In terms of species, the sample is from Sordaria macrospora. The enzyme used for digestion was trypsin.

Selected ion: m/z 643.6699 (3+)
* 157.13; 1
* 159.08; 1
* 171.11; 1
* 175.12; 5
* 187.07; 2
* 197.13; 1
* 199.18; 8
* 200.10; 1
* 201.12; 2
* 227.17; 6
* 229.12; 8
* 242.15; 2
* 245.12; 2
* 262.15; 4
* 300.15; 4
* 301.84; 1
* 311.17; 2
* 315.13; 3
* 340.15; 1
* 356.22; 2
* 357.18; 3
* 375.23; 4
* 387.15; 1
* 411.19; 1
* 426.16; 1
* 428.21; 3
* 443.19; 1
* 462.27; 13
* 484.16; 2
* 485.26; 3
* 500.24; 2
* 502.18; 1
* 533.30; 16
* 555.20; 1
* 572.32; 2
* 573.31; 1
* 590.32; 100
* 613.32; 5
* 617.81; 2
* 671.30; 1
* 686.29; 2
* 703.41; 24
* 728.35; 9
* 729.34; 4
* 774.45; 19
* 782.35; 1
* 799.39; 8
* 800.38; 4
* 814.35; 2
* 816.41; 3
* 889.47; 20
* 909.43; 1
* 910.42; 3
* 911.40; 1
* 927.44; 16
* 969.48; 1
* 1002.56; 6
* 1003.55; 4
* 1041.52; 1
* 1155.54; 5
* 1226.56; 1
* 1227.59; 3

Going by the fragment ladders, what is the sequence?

Precursor m/z 643.6699, charge 3+, neutral mass 1927.988 Da.

Starting from water plus a proton (19.018), the y series reads from the C-terminus:
y1 175.12: +156.10 = R
y2 262.15: +87.03 = S
y3 375.23: +113.08 = L/I
y4 462.27: +87.04 = S
y5 533.30: +71.03 = A
y6 590.32: +57.02 = G
y7 703.41: +113.09 = L/I
y8 774.45: +71.04 = A
y9 889.47: +115.02 = D
y10 1002.56: +113.09 = L/I
MH+ minus the last y ion: 926.44 = an unread stretch

Reading from the N-terminal end, the b series starts at a proton (1.007):
b2 227.17: +226.16 = perhaps L/I + L/I
b3 356.22: +129.05 = E
b4 485.26: +129.04 = E
b5 613.32: +128.06 = Q
b6 728.35: +115.03 = D
b7 799.39: +71.04 = A
b8 927.44: +128.05 = Q
b10 1155.54: +228.10 = possibly D + L/I, or E + V, or M + P, or N + N

These singly charged ions give only part of the sequence: [226.16]EEQDAQLDALGASLSR. I and L are not distinguished.

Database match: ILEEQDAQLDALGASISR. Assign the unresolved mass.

Gap 226.16 -> IL (226.168)
Its calculated mass is 1927.985 Da, and the precursor gives 1927.988.

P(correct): 0.99
Labelled peaks: y1 = 175.12; y2 = 262.15; y3 = 375.23; y4 = 462.27; y5 = 533.30; y6 = 590.32; y7 = 703.41; y8 = 774.45; y9 = 889.47; y10 = 1002.56; b2 = 227.17; b3 = 356.22; b4 = 485.26; b5 = 613.32; b6 = 728.35; b7 = 799.39; b8 = 927.44; b10 = 1155.54; y2-NH3 = 245.12; y6-H2O = 572.32; y6-NH3 = 573.31; b7-NH3 = 782.35; b8-H2O = 909.43; b8-NH3 = 910.42; a2 = 199.18; int. AS = 159.08; int. LG = 171.11; int. DA = 187.07; int. AQ = 200.10; int. SI = 201.12; int. LD = 229.12; int. QL = 242.15; int. LDA = 300.15; int. QDA = 315.13; int. QLD = 357.18; int. EEQ = 387.15; int. DAQL = 428.21; int. QDAQ = 443.19; int. LEEQ = 500.24; int. EEQD = 502.18